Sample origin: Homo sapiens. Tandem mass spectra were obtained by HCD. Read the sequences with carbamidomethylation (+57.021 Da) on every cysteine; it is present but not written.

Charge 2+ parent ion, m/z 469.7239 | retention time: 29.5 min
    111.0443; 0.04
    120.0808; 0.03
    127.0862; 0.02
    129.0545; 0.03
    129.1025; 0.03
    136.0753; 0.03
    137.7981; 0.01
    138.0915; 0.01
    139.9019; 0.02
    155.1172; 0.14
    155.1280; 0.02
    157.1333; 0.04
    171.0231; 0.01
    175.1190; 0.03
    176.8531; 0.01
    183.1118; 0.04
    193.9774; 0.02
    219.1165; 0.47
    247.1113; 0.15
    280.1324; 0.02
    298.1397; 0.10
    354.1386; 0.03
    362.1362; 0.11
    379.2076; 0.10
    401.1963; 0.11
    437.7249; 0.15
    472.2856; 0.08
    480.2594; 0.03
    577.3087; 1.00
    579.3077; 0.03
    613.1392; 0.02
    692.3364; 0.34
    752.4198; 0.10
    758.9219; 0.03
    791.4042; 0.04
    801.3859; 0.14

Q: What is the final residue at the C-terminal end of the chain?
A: Arginine, symbol R.

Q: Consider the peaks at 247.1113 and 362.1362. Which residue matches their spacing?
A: The step is 115.0249; aspartate (D) has residue mass 115.0269 and matches it.

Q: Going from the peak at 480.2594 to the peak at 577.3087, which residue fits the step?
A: Between the peaks lies a gap of 97.0493, matching proline (P), for which the residue mass is 97.0528.

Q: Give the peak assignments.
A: y5 (577.3087) | a2 (219.1165) | y6 (692.3364) | b2 (247.1113) | parent-CH4SO^2 (437.7249) | b3 (362.1362) | b3-CH4SO (298.1397) | y3 (379.2076) | b2-CH4SO (183.1118) | y7 (791.4042) | y1 (175.1190) | imm(F) (120.0808) | y4 (480.2594)

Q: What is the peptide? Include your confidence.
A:
- M[Oxidation]VDPTGFR (prob. 99%)

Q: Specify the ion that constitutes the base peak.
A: m/z 577.3087 is identified as y5, representing the last 5 residues (PTGFR), charge 1+.